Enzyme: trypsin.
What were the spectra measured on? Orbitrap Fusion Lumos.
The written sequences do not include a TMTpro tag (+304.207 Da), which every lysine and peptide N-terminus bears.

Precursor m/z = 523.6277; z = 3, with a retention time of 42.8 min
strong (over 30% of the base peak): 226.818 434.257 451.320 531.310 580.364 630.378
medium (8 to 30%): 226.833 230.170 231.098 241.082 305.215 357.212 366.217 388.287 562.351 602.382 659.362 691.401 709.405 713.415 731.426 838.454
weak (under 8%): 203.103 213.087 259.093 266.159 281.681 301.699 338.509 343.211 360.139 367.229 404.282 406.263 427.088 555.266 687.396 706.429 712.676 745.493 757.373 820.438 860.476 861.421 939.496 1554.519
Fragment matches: y1 +K (451.32), y2 +E (580.36), y3 +E (709.41), y4 +E (838.45), y5 +T (939.50), b1 +E (434.26), b2 +P (531.31), b3 +V (630.38), b4 +T (731.43), b5 +E (860.48), y2-18 (562.35), y2-18^2+ (281.68), y3-18 (691.40), y4-18 (820.44), b4-18 (713.42), a1 (406.26), a3 (602.38), internal TE-28 (203.10), internal TE-18 (213.09), internal TE (231.10), internal EE-18 (241.08), internal EE (259.09), internal TEE (360.14), intact tag (305.22)
Peptide: EPVTEEEK (confidence 0.99)
Intensity explained: 73% | Cleavages seen: 7 of 7 | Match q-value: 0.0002 | Neutral mass: 1567.861 Da | Residues whose order the peaks leave open: none